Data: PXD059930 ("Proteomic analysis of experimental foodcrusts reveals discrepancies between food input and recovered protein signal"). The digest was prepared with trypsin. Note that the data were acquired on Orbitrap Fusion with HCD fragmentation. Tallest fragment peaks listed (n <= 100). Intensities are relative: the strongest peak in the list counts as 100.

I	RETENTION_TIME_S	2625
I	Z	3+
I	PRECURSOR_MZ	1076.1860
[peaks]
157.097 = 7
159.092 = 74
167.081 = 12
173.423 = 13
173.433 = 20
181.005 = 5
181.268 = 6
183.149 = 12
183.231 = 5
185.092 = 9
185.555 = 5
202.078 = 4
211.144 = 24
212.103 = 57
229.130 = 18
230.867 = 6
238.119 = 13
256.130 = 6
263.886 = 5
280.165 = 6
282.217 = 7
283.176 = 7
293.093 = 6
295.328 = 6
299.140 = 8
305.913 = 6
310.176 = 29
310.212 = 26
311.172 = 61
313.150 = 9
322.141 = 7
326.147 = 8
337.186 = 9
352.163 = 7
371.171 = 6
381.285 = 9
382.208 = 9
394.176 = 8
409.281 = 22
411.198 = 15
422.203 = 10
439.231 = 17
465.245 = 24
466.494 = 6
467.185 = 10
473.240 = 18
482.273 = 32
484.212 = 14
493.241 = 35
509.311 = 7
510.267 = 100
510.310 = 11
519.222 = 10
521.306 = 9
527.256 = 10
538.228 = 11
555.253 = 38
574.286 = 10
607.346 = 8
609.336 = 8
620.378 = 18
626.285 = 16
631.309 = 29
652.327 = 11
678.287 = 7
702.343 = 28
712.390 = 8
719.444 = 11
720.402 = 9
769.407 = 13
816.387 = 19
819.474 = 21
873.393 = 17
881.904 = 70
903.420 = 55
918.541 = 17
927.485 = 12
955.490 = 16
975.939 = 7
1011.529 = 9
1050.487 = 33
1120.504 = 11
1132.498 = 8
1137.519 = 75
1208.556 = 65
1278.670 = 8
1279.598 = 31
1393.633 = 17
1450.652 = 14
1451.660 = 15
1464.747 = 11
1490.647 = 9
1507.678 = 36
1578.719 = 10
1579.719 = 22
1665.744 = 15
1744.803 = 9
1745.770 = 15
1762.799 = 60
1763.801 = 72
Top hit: AGAPNVPIVVSESGWPSAGGNAASFSNAGTYYK
Reliability: firm
Modifications: none | Calculated mass: 3225.5367 Da | Mass error: -0.2 ppm | Matched intensity: 75% | Backbone bonds with an ion: 23 of 32 | Species: Beta vulgaris | Neutral mass: 3225.536 Da
Peak labels:
157.097	PS-CO internal
159.092	imm(W)
167.081	PS-H2O internal
183.149	PI-CO internal
185.092	PS internal
211.144	PI internal
212.103	PN internal
238.119	PSA-H2O internal
256.130	PSA internal
310.176	y2
310.212	VPI internal
311.172	PNV internal
313.150	PSAG internal
322.141	SFS internal
371.171	WPS internal
382.208	APNV internal
394.176	b5-NH3
409.281	VPIV internal
411.198	b5
473.240	y3
482.273	a6
484.212	PSAGGN internal
493.241	b6-NH3
510.267	b6
521.306	PNVPI internal
574.286	y4
620.378	PNVPIV internal
631.309	y5
702.343	y6
720.402	b8
816.387	y7
819.474	b9
873.393	y18-NH3²⁺
881.904	y18²⁺
903.420	y8
918.541	b10
1050.487	y9
1120.504	y10-NH3
1137.519	y10
1208.556	y11
1278.670	b14
1279.598	y12
1393.633	y13
1450.652	y14
1451.660	y14 M+1
1464.747	b15
1490.647	y15-NH3
1507.678	y15
1578.719	y16
1665.744	y17
1744.803	y18-H2O
1745.770	y18-NH3
1762.799	y18
1763.801	y18 M+1